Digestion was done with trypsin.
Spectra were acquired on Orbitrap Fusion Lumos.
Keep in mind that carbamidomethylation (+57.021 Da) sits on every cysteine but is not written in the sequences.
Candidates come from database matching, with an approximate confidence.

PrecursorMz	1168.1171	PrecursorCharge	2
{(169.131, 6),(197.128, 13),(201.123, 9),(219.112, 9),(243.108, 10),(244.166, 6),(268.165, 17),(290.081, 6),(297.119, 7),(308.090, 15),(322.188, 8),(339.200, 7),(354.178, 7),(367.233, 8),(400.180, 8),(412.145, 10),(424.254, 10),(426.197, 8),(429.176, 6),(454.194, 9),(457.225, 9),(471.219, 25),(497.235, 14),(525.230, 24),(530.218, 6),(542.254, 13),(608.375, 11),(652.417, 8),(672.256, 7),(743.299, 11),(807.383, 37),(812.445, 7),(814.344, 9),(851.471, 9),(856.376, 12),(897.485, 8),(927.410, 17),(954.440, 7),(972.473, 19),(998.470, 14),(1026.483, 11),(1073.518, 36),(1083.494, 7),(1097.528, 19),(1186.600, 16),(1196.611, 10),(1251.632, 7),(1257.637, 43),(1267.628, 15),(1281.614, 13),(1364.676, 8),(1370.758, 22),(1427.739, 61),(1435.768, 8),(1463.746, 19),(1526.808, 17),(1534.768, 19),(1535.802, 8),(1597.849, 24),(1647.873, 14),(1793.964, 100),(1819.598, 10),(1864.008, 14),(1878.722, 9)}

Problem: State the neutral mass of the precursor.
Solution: Evaluating 2 × (m/z − 1.00728) gives 2334.220 Da.

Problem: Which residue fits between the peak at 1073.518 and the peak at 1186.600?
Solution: Spacing 113.082 -> leucine or isoleucine (L/I), residue mass 113.084.

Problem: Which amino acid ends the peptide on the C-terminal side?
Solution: Lysine (K)

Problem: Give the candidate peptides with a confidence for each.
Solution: DLGNAAPVAVGLAITCCHLAAIK [confident]

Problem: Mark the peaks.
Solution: 169.13 [internal-PV-CO]; 197.13 [internal-PV]; 201.12 [a2]; 243.11 [internal-GNA]; 268.17 [internal-APV]; 322.19 [internal-HLA]; 339.20 [internal-AAPV]; 354.18 [internal-NAAP]; 367.23 [internal-PVAV]; 400.18 [b4]; 424.25 [internal-PVAVG]; 454.19 [b5-NH3]; 471.22 [b5]; 525.23 [b6-NH3]; 542.25 [b6]; 652.42 [y6]; 812.45 [y7]; 897.49 [y17^2]; 972.47 [y8]; 1073.52 [y9]; 1186.60 [y10]; 1257.64 [y11]; 1427.74 [y13]; 1526.81 [y14]; 1597.85 [y15]; 1793.96 [y17]

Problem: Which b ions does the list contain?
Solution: b4, b5 and b6.

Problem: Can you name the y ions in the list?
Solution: y6, y7, y8, y9, y10, y11, y13, y14, y15 and y17.

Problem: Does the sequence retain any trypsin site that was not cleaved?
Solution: There are none.

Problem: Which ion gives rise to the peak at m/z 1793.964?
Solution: The peak at m/z 1793.964 is the ion y17, which here means the last 17 residues (PVAVGLAITCCHLAAIK), charge 1+.